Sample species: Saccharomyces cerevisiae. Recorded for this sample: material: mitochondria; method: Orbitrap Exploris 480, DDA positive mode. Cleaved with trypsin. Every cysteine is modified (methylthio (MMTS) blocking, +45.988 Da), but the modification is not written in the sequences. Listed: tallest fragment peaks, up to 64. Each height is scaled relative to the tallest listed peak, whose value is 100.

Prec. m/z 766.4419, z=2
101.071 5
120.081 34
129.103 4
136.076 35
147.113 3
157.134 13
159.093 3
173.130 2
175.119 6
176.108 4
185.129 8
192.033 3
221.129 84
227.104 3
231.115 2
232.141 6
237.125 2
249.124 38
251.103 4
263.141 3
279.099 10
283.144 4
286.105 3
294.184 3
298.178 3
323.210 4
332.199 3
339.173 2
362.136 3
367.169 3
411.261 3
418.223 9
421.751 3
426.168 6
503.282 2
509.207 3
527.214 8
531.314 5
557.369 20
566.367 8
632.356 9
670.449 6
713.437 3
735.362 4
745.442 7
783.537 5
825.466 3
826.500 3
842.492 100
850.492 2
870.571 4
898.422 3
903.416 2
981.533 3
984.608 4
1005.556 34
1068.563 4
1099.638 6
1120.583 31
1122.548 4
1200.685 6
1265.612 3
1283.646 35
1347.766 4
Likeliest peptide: AIFTDNSLLPSLIK, 0.99
Theoretical neutral mass: 1530.8657 Da | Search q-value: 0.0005 | Protein match: Long-chain-fatty-acid--CoA ligase 1 (FAA1, P30624) | Protein positions: 176-189 | Species: Saccharomyces cerevisiae | Order not fixed by the main ion series: A1-I2, P10-I13
Assignments: 147.113 y1, 557.369 y5, 670.449 y6, 783.537 y7, 870.571 y8, 984.608 y9, 1099.638 y10, 1200.685 y11, 1347.766 y12, 185.129 b2, 332.199 b3, 129.103 y1-18, 157.134 a2, 120.081 F immonium